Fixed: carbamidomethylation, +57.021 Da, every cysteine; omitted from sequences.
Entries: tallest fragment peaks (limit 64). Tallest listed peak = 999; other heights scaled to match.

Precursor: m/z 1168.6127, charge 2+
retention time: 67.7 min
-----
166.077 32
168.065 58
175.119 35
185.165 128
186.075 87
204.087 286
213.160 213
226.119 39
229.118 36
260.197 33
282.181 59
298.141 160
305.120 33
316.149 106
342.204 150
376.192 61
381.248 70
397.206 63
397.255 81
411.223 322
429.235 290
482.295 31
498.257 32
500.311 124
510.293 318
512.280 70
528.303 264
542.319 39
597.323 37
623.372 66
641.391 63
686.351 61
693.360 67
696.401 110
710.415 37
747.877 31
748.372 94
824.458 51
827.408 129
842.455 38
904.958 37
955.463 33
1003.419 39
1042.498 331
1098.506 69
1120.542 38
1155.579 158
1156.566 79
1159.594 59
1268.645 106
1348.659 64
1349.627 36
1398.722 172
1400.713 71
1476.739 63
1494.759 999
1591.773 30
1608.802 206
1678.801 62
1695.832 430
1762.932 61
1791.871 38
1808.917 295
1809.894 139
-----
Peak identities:
y2: 260.197
y3: 397.255
y4: 512.280
y6: 827.408
y7: 955.463
y8: 1042.498
y9: 1155.579
y12: 1494.759
y12^2: 747.877
y13: 1608.802
y14: 1695.832
y15: 1808.917
y15^2: 904.958
b2: 213.160
b3: 342.204
b4: 429.235
b5: 528.303
b6: 641.391
b8: 842.455
y12-H2O: 1476.739
y13-NH3: 1591.773
y14-NH3: 1678.801
y15-NH3: 1791.871
b4-H2O: 411.223
b5-H2O: 510.293
b6-H2O: 623.372
b7-H2O: 710.415
b8-H2O: 824.458
a2: 185.165
a5: 500.311
prec-H2O^2: 1159.594
internal VE: 229.118
internal VES-H2O: 298.141
internal VES: 316.149
Top candidate: IVESVLSNPELLSQWEDHIK
Confidence in the match: secure, 99%
Lower-ranked matches: -
Modifications: none
Chemical formula: C105H166N26O34
Monoisotopic mass: 2335.2060 Da
Intensity explained: 72%
Backbone bonds with an ion: 14 of 19
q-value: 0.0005
Source protein: Aspartate aminotransferase (PSYICH_LOCUS5373, A0A9P0CRM2)
Protein positions: 298-317
Measured neutral mass: 2335.211 Da

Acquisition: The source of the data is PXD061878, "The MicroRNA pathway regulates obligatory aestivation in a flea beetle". Biological source: Psylliodes chrysocephalus. Sample details: material: whole body, adult females (pool of 4). For digestion, trypsin was used. The measurements used Q Exactive as the mass spectrometer and HCD for fragmentation.